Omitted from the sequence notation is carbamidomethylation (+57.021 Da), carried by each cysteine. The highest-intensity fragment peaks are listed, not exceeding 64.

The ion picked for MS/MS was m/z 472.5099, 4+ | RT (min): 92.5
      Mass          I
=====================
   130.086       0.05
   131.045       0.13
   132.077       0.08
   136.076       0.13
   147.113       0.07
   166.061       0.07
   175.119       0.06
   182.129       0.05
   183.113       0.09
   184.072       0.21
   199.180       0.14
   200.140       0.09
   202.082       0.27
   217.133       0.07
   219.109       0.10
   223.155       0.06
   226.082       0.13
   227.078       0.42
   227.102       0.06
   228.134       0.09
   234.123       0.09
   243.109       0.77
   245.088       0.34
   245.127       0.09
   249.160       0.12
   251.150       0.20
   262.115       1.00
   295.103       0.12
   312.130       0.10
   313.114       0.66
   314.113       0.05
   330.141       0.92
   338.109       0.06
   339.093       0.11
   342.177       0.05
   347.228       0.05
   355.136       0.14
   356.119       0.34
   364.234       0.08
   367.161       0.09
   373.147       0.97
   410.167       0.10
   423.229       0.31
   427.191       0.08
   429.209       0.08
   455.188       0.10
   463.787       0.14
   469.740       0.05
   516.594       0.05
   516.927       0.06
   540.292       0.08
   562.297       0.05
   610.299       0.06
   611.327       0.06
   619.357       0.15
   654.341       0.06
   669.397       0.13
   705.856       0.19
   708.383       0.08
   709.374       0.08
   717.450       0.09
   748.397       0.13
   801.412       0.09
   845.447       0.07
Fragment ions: [(147.113, "y1"), (654.341, "y6"), (801.412, "y7"), (469.740, "y8++"), (705.856, "y12++"), (516.594, "y13+++"), (130.086, "y1-NH3"), (200.140, "y2-H2O"), (199.180, "a2"), (516.927, "y13+++ isotope")]
Interpretation: IILHPFVEHFFSTTAK - 90%
Modifications: none
Formula: C92H135N21O22
Precursor mass error: +0.8 ppm
Explained intensity: 8%
Protein: JmjC domain-containing protein (NEMVEDRAFT_v1g159444, A7RJB5)
Position in protein: 334-349
Species: Nematostella vectensis
Order taken from the database: P5-E8, F11-A15

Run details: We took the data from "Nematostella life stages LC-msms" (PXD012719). Organism: Nematostella vectensis. Proteolysis was carried out with trypsin. Setup: Q Exactive, HCD.